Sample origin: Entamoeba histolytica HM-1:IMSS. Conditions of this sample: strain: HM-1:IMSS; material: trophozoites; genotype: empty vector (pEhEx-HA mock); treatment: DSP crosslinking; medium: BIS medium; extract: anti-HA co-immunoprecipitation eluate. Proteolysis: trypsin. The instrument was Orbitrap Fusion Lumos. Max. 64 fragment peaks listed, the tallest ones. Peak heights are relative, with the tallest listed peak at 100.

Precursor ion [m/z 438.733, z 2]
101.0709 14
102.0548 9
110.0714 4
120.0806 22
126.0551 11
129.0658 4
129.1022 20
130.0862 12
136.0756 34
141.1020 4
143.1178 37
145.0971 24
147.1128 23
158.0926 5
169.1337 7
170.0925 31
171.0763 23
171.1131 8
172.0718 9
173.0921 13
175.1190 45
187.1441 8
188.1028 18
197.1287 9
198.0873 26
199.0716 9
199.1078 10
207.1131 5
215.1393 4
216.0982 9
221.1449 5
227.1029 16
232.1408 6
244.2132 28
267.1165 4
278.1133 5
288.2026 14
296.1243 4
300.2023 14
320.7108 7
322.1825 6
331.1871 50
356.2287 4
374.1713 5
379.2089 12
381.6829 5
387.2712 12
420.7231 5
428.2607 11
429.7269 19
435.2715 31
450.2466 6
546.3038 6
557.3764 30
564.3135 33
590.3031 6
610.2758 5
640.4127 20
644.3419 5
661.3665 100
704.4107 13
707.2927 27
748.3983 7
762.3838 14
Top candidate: QSPEFIR (confident, 99%)
Modifications: none; Elemental formula: C39H61N11O12; Calculated monoisotopic mass: 875.4501 Da; Share of listed intensity explained: 47%; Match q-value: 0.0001
What each peak is: a1 at 101.07, imm(E) at 102.05, imm(F) at 120.08, y1-NH3 at 158.09, y1 at 175.12, a2 at 188.10, b2-H2O at 198.09, b2-NH3 at 199.07, internal-PE-CO at 199.11, b2 at 216.10, internal-PE at 227.10, y2 at 288.20, b3-NH3 at 296.12, y5-H2O 2+ at 322.18, y5 2+ at 331.19, internal-PEF at 374.17, parent-H2O 2+ at 429.73, y3 at 435.27, y4-H2O at 546.30, y4 at 564.31, y5-NH3 at 644.34, y5 at 661.37, y6 at 748.40